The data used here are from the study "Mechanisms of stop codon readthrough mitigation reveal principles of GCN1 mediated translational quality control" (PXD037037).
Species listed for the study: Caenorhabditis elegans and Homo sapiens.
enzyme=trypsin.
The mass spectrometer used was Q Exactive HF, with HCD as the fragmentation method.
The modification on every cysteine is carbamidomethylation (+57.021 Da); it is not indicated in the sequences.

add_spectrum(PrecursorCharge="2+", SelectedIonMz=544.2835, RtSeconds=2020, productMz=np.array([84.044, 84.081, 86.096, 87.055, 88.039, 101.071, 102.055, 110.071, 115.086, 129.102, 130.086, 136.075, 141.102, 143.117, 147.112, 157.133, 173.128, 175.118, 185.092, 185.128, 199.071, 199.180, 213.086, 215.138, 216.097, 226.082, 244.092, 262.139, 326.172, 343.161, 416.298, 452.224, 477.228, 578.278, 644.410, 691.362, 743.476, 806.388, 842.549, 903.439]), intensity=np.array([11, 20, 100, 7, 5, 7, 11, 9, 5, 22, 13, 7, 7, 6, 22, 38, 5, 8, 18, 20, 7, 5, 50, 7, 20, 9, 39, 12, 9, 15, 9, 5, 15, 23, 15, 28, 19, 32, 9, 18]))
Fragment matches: 147.112 = y1 +K; 262.139 = y2 +D; 477.228 = y4 +SQ; 578.278 = y5 +T; 691.362 = y6 +L; 806.388 = y7 +D; 903.439 = y8 +P; 452.224 = y8^2; 185.128 = b2 +IA; 129.102 = y1-H2O; 130.086 = y1-NH3; 157.133 = a2; 185.092 = int(PD-CO); 213.086 = int(PD); 215.138 = int(LT); 216.097 = int(SQ); 326.172 = int(PDL); 84.044 = imm. Q-NH3; 84.081 = imm. K-NH3; 86.096 = imm. L/I; 88.039 = imm. D; 101.071 = imm. Q
ID: IAPDLTSQDK - 99%
Elemental formula: C46H78N12O18
Error: -3.0 ppm
Source protein: Dihydroorotate dehydrogenase (quinone), mitochondrial (DHODH, Q02127)
Position in protein: 255-264
Neutral mass: 1086.552 Da
Order not shown by the fragments: I1-A2, S7-Q8
Probably co-isolated: NEVVVELRK, charge 2, m/z 543.32; its peaks: 244.092 = b2; 343.161 = b3; 416.298 = y3; 644.410 = y5; 743.476 = y6; 842.549 = y7